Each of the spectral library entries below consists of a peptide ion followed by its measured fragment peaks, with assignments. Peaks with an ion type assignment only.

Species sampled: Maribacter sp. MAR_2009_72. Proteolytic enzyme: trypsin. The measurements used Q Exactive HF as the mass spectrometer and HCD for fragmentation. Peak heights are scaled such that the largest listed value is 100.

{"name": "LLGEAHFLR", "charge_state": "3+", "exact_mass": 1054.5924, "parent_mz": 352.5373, "msms": [[84.045, 8, "imm. E-H2O"], [86.097, 100, "imm. L/I"], [110.071, 13, "imm. H"], [120.081, 34, "imm. F"], [175.119, 12, "y1+"], [199.181, 13, "a2+"], [286.667, 10, "y4++"], [288.201, 6, "y2+"], [322.187, 15, "y5++"], [415.218, 16, "y7++"], [435.273, 6, "y3+"], [572.328, 10, "y4+"], [643.368, 9, "y5+"]]}
Assignment confidence: 99%

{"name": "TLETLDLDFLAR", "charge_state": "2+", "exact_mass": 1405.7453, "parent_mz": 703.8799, "msms": [[102.055, 5, "imm. E"], [120.081, 22, "imm. F"], [175.119, 14, "y1+"], [187.144, 100, "a2+"], [197.128, 5, "b2-H2O+"], [201.123, 3, "int. LD-CO"], [213.087, 8, "int. ET-H2O"], [215.139, 46, "b2+"], [229.119, 3, "int. LD"], [231.097, 5, "int. ET"], [243.133, 5, "int. LE"], [246.157, 6, "y2+"], [326.171, 6, "b3-H2O+"], [344.182, 8, "b3+"], [359.240, 3, "y3+"], [427.218, 8, "b4-H2O+"], [506.308, 21, "y4+"], [621.336, 16, "y5+"], [734.419, 22, "y6+"], [849.445, 39, "y7+"], [962.531, 24, "y8+"], [1063.579, 32, "y9+"], [1174.609, 9, "y10-H2O+"], [1192.622, 34, "y10+"]]}
Assignment confidence: 99%

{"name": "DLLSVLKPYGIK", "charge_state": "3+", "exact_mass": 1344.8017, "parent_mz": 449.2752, "msms": [[129.102, 38, "y1-H2O+"], [130.086, 9, "y1-NH3+"], [136.076, 34, "imm. Y"], [147.113, 16, "y1+"], [159.113, 20, "y3++"], [187.108, 11, "int. SV"], [201.123, 100, "a2+"], [229.119, 23, "b2+"], [242.185, 7, "y2-H2O+"], [300.192, 7, "y3-NH3+"], [317.217, 3, "y3+"], [318.143, 5, "int. PYG"], [431.226, 5, "int. PYGI"], [459.292, 9, "y8++"], [502.810, 19, "y9++"], [559.349, 20, "y10++"], [577.338, 30, "y5+"], [705.428, 15, "y6+"], [818.511, 21, "y7+"], [917.579, 6, "y8+"], [1004.611, 6, "y9+"]]}
Assignment confidence: 99%